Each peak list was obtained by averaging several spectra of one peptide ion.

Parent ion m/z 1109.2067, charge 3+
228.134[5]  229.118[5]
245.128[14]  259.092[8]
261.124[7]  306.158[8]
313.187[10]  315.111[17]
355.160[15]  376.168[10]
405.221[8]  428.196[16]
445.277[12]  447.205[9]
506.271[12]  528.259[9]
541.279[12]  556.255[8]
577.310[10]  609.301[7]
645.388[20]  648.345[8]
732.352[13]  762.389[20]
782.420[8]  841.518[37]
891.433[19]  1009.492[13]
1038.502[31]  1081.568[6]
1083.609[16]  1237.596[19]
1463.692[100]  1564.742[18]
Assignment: APNC[Carbamidomethyl]LLLADLPFMAYATPEQAFENAATVMR
Confidence in the match: 0.90
Other possibilities: -
Modifications: carbamidomethylation on C4 | Share of listed intensity explained: 65% | Cleavages seen: 13 of 29 | Source protein: 3-methyl-2-oxobutanoate hydroxymethyltransferase (panB, P31057) | Location: 76-105 | Residues whose order the peaks leave open: A1-L5, A8-L10, P11-A16, P18-E19, Q20-A21, T27-V28, M29-R30
Annotated peaks:
mz,ion
229.118,int DL
245.128,y4-NH3++
306.158,y2
355.160,int PEQ
376.168,int PFM
447.205,int PFMA
506.271,y4
528.259,a5
556.255,b5
577.310,y5
648.345,y6
732.352,y13++
762.389,y7
782.420,b7
891.433,y8
1038.502,y9
1081.568,b10
1237.596,y11
1463.692,y13
1564.742,y14

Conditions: Sample source (organism): Escherichia coli. Fragmentation type: HCD.